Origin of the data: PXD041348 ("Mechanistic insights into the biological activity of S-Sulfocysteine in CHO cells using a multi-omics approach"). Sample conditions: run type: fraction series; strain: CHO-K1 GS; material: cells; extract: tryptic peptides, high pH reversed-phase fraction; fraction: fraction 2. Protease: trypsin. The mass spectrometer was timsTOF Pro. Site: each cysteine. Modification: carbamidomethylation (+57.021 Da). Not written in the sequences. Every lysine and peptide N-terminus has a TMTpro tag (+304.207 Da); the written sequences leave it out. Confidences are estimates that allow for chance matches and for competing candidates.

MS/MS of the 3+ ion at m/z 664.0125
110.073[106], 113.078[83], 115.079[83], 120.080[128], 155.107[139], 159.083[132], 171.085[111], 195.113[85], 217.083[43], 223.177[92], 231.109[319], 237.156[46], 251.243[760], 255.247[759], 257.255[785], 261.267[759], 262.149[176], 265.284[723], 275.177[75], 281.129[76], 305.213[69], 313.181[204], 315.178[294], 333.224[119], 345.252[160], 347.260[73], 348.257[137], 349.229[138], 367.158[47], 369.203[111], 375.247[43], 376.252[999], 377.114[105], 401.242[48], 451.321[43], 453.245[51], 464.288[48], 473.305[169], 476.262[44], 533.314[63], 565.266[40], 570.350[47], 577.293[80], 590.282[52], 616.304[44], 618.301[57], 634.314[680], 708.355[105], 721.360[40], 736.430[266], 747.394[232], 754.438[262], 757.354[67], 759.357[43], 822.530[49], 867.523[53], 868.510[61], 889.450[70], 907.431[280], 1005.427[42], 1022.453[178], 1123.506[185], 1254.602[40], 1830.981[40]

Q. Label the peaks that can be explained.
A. y2 +SR 262.149, y5 +TVD 577.293, y6 +G 634.314, y7 +I 747.394, y8 +C 907.431, y9 +D 1022.453, y10 +T 1123.506, y14++ 759.357, b1 +A 376.252, b2 +P 473.305, b3 +P 570.350, b5 +PS 754.438, b6 +L 867.523, y6-H2O 616.304, y9-NH3 1005.427, b5-H2O 736.430, a1 348.257, internal TDC 377.114, intact tag 305.213

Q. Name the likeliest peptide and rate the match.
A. APPPSLTDCIGTVDSR (firm, 99%)

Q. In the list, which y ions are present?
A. y2, y5, y6, y7, y8, y9, y10 and y14.

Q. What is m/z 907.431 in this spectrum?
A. It is y8 at m/z 907.431: the last 8 residues (CIGTVDSR), charge 1+.

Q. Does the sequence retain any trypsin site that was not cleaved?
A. None were missed.